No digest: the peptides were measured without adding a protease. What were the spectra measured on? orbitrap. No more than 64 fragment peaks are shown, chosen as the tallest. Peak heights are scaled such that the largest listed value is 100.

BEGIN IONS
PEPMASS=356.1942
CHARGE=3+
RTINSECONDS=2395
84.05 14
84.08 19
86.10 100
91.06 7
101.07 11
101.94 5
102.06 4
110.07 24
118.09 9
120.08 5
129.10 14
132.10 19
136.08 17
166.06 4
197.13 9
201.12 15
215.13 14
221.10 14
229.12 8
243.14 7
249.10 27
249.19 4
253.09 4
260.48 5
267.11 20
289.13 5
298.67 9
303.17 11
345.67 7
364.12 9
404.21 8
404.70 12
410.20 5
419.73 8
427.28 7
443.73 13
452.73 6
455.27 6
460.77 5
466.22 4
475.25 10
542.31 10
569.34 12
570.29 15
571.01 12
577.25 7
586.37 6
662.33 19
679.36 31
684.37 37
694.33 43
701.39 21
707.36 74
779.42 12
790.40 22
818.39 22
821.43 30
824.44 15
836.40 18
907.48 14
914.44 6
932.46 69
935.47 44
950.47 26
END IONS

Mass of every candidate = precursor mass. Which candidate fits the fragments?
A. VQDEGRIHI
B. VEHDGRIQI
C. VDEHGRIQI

Option B, VEHDGRIQI. Counting the matched b and y ions gives 2 for A, 8 for B and 5 for C.

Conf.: firm
Interpreted peaks:
* 86.10 = immonium L/I
* 935.47 = b8
* 694.33 = b6
* 684.37 = y6-NH3
* 821.43 = y7-NH3
* 249.10 = int(EH-H2O)
* 950.47 = y8-NH3
* 110.07 = immonium H
* 790.40 = b7-NH3
* 701.39 = y6
* 267.11 = int(EH)
* 132.10 = y1
* 201.12 = a2
* 907.48 = a8
* 84.05 = immonium E-H2O
* 569.34 = y5-NH3
* 101.07 = immonium Q
* 475.25 = y8-H2O²⁺
* 404.21 = b7²⁺
* 419.73 = y7²⁺
* 229.12 = b2
* 243.14 = y2-NH3
* 586.37 = y5
* 455.27 = int(GRIQ)
* 253.09 = int(HD)
* 102.06 = immonium E
* 466.22 = int(HDGR)